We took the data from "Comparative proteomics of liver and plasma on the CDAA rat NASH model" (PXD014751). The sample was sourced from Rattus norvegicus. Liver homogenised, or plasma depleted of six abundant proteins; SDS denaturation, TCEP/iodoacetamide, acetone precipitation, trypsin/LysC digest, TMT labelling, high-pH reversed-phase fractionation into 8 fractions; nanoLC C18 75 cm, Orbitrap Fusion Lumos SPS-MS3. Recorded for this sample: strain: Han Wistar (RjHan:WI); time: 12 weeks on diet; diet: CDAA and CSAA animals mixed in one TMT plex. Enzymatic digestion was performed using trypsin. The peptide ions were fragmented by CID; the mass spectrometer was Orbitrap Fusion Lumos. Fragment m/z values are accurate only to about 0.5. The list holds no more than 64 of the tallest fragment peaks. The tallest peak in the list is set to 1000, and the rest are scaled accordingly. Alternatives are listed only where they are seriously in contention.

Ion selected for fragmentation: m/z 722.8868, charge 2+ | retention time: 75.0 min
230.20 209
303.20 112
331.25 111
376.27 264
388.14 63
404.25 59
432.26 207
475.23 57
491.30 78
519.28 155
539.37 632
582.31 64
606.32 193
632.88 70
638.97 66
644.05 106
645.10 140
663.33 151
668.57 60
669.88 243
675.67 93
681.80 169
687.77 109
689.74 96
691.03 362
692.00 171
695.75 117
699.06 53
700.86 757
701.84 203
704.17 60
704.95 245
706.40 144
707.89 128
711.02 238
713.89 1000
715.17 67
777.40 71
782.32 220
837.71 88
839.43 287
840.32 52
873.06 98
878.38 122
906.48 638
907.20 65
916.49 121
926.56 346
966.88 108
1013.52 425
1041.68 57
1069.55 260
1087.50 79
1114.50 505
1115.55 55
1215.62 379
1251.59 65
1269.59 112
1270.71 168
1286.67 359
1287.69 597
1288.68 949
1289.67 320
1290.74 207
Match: (+229.16)-TTSSGGGEYK(+229.16)
How sure: 99%
Mods: a TMT 6/10/11-plex tag on the N-terminus and a TMT 6/10/11-plex tag on K10
Theoretical neutral mass: 1443.7611 Da
Precursor error: -1.4 ppm
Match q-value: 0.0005
Precursor neutral mass: 1443.759 Da
Residues the ladder does not order: none
Peak annotations:
  713.89 precursor-H2O^2
  906.48 b8
  539.37 y2
  1114.50 y9
  1013.52 y8
  926.56 y7
  839.43 y6
  376.27 y1
  1069.55 b9
  782.32 y5
  432.26 b2
  606.32 b4
  519.28 b3
  663.33 b5
  303.20 a1
  331.25 b1
  491.30 a3
  777.40 b7
  668.57 y3
  404.25 a2
  1115.55 y9 M+1
  840.32 y6 M+1